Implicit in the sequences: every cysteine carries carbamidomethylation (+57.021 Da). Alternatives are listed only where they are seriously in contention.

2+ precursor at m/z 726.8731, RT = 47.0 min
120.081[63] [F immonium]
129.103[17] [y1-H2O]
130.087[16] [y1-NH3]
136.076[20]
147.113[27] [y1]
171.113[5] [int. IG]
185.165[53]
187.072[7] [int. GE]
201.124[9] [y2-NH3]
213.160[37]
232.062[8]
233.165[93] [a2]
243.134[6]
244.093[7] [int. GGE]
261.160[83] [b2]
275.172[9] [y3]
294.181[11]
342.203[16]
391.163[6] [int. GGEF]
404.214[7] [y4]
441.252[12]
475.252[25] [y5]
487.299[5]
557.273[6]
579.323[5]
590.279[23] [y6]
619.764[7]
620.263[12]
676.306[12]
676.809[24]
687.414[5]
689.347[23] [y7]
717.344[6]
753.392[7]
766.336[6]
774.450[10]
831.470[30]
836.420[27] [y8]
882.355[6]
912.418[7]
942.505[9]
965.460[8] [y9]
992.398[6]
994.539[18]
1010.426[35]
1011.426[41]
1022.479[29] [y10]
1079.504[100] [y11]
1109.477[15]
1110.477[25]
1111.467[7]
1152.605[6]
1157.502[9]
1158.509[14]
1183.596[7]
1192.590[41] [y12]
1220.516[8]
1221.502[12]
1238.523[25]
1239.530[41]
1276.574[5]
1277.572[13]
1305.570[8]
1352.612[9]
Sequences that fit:
- LFIGGEFVDAEGAK (confidence 0.99)
Monoisotopic mass: 1451.7296 Da | Precursor error: +1.4 ppm | Share of listed intensity explained: 50% | From protein: Cytosolic 10-formyltetrahydrofolate dehydrogenase (ALDH1L1, O75891) | Residues: 424-437 | Organism: Homo sapiens | Precursor neutral mass: 1451.732 Da | Order not fixed by the main ion series: L1-F2, G12-A13

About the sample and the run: Biological source: Homo sapiens. Method used for fragmentation: HCD.